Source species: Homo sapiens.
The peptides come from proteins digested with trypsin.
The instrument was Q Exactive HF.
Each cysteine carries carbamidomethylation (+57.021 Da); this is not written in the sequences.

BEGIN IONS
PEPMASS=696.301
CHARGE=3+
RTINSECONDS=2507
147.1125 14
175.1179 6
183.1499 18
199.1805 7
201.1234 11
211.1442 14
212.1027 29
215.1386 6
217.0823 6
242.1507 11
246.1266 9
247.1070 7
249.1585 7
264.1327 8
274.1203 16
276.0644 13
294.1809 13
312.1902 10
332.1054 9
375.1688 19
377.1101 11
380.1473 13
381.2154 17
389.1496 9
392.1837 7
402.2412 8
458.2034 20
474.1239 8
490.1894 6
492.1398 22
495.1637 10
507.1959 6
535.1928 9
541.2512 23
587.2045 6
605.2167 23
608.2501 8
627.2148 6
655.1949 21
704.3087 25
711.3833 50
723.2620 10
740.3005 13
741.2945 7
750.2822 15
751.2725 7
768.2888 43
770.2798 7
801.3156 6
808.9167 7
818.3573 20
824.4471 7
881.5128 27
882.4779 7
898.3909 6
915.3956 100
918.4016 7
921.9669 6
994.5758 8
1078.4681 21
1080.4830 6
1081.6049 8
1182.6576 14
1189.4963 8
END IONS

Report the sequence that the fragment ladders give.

The precursor's neutral mass is 2085.881 Da, given m/z 696.301 and charge 3+.

Stepping through the y ions from the C-terminus, beginning from water plus a proton (19.018):
y1 147.1125: +128.0947 = K
y2 294.1809: +147.0684 = F
y3 381.2154: +87.0345 = S
y4 541.2512: +160.0358 = C(+57.02)
y5 704.3087: +163.0575 = Y
y6 818.3573: +114.0486 = N
y7 915.3956: +97.0383 = P
y8 1078.4681: +163.0725 = Y
The whole peptide (MH+) lies 1008.42 above the last y ion, matching a stretch that the mass alone does not identify

From a start of one proton (1.007), the b ions read from the N-terminal end:
b2 274.1203: +273.1130 = a gap, perhaps C(+57.02) + L/I, or S + W
b3 389.1496: +115.0293 = D
b4 490.1894: +101.0398 = T
b5 605.2167: +115.0273 = D
b6 768.2888: +163.0721 = Y

Given the precursor mass, the b ion at 768.2888 and the y ion at 1078.4681 break bonds that are 241.14 apart: a gap, perhaps L/I + Q

Putting the steps together: <273.1130>DTDY<241.14>YPNYCSFK. This is not a full sequence.

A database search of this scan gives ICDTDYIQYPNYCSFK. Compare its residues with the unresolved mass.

273.1130: IC[+57.0215], 273.115 by calculation
241.14: IQ, 241.143 by calculation
The peptide's calculated mass is 2085.881 Da.

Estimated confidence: 0.99
Peak labels: 147.1125 = y1, 212.1027 = int. PN, 217.0823 = int. DT, 242.1507 = int. IQ, 246.1266 = a2, 274.1203 = b2, 276.0644 = int. CD, 294.1809 = y2, 375.1688 = int. YPN, 377.1101 = int. CDT, 380.1473 = int. TDY, 381.2154 = y3, 389.1496 = b3, 392.1837 = int. DYI, 458.2034 = y7 2+, 490.1894 = b4, 492.1398 = int. CDTD, 541.2512 = y4, 587.2045 = b5-H2O, 605.2167 = b5, 704.3087 = y5, 750.2822 = b6-H2O, 768.2888 = b6, 801.3156 = y6-NH3, 818.3573 = y6, 898.3909 = y7-NH3, 915.3956 = y7, 1078.4681 = y8, 1189.4963 = y9-NH3